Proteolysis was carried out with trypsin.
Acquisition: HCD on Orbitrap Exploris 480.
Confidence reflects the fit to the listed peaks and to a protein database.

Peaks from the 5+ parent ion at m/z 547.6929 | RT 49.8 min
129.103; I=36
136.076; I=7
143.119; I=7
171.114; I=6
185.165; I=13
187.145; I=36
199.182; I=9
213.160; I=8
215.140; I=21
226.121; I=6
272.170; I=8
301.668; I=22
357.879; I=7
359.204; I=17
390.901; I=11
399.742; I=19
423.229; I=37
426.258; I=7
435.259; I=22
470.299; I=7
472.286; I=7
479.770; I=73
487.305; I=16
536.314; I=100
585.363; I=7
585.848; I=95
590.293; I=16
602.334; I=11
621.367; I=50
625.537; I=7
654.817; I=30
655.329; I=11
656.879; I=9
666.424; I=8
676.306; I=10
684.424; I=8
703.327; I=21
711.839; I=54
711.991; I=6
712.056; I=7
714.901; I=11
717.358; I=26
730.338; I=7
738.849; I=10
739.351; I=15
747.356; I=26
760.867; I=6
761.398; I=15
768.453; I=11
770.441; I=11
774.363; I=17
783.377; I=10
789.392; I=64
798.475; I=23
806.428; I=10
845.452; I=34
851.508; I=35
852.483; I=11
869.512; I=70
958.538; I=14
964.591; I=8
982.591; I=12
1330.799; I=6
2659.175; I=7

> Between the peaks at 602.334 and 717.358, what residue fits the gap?
A residue mass of 115.027, that of aspartate (D), matches the observed gap of 115.024.

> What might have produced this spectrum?
RPDGSYIKFDENAAVIIKDDKSPR (0.99)

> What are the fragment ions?
272.170 [y2], 359.204 [y3], 487.305 [y4], 602.334 [y5], 301.668 [y5++], 717.358 [y6], 845.452 [y7], 423.229 [y7++], 958.538 [y8], 479.770 [y8++], 536.314 [y9++], 357.879 [y9+++], 585.848 [y10++], 390.901 [y10+++], 621.367 [y11++], 656.879 [y12++], 676.306 [b6], 789.392 [b7], 590.293 [b10++], 654.817 [b11++], 711.839 [b12++], 747.356 [b13++], 703.327 [b12-NH3++], 738.849 [b13-NH3++], 774.363 [b14-NH3++], 761.398 [a7], 143.119 [int(AV-CO)], 171.114 [int(AV)], 185.165 [int(VI-CO)], 213.160 [int(VI)], 470.299 [int(IIKD)], 136.076 [imm Y], 739.351 [b13-NH3++ M+1]

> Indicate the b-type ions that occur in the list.
b6, b7, b10, b11, b12 and b13.

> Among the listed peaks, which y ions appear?
y2, y3, y4, y5, y6, y7, y8, y9, y10, y11 and y12.